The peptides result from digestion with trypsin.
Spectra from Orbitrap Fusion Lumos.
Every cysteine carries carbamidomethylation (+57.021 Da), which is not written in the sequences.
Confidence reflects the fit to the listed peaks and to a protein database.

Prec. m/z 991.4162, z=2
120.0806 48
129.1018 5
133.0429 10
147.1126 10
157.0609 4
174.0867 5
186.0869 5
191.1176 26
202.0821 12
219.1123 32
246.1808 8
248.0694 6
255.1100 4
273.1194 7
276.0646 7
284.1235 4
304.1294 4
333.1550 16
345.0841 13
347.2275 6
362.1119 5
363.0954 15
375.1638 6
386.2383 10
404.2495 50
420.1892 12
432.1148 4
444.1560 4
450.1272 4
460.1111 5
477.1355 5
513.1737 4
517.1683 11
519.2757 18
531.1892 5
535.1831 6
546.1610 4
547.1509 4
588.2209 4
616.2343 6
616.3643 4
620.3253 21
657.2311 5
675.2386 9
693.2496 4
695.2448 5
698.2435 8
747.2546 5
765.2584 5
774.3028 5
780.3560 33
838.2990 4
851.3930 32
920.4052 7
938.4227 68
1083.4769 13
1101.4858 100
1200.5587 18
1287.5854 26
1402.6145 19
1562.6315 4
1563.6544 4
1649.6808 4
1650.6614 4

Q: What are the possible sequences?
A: FANSCDSVYSACTDGTVK (99%)

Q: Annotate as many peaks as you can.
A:
147.1126 → y1
246.1808 → y2
347.2275 → y3
404.2495 → y4
519.2757 → y5
620.3253 → y6
780.3560 → y7
851.3930 → y8
938.4227 → y9
1101.4858 → y10
1200.5587 → y11
1287.5854 → y12
1402.6145 → y13
1562.6315 → y14
1649.6808 → y15
219.1123 → b2
333.1550 → b3
420.1892 → b4
695.2448 → b6
129.1018 → y1-H2O
386.2383 → y4-H2O
920.4052 → y9-H2O
1083.4769 → y10-H2O
191.1176 → a2
174.0867 → int NS-CO
186.0869 → int AN
202.0821 → int NS
248.0694 → int SC
255.1100 → int ANS-H2O
273.1194 → int ANS
276.0646 → int CD
345.0841 → int SCD-H2O
362.1119 → int NSC
363.0954 → int SCD
450.1272 → int SCDS
477.1355 → int NSCD
120.0806 → immonium F
133.0429 → immonium C(cam)

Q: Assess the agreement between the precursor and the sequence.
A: Calculated m/z 991.4169 implies an error of -0.8 ppm.

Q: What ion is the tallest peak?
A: m/z 1101.4858 represents y10, namely the last 10 residues (YSACTDGTVK), charge 1+.